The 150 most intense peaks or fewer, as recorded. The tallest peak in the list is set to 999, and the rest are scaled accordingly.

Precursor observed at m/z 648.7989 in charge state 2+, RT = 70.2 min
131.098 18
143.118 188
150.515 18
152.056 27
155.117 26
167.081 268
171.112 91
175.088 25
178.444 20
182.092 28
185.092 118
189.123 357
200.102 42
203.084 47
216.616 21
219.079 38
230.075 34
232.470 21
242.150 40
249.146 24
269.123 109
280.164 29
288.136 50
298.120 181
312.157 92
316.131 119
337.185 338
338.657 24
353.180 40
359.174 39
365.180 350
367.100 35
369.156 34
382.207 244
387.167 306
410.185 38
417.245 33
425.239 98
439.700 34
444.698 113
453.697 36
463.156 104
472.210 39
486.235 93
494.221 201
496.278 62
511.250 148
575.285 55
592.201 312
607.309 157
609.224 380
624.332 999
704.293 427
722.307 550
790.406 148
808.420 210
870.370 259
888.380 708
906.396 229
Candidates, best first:
  QAS(ph)IELPSMAVA (prob. 99%)
Formula: C52H90N13O21PS; Monoisotopic mass: 1295.5833 Da; Error: -0.0 ppm; Bonds covered: 6 of 11; Protein match: Lymphocyte-specific protein 1 (LSP1, P33241); Organism: Homo sapiens; Specificity: one end was not made by the enzyme; Residues the ladder does not order: Q1-A2, I4-E5, P7-S8, M9-A10, V11-A12
Fragment assignments: 624.332 b(6)-H3PO4, 888.380 b(8)-H2O, 722.307 b(6), 704.293 b(6)-H2O, 609.224 b(5), 189.123 y(2), 592.201 b(5)-NH3, 387.167 int(PSMA), 167.081 int(PS-H2O), 382.207 b(4)-H3PO4, 906.396 b(8), 808.420 b(8)-H3PO4, 298.120 int(PSM-H2O), 511.250 b(5)-H3PO4, 316.131 int(PSM), 185.092 int(PS), 269.123 b(3)-H3PO4, 463.156 b(4)-NH3, 486.235 int(PSMAV), 171.112 y(2)-H2O, 575.285 y(6), 203.084 int(MA), 200.102 b(2), 242.150 y(3)-H2O, 219.079 int(SM), 367.100 b(3), 182.092 b(2)-H2O, 175.088 int(MA-CO)

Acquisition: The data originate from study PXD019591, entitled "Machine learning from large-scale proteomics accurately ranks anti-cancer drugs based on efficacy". Organism(s): Homo sapiens. Recorded for this sample: material: cancer cell line. The digestion used trypsin. Run on Q Exactive Plus.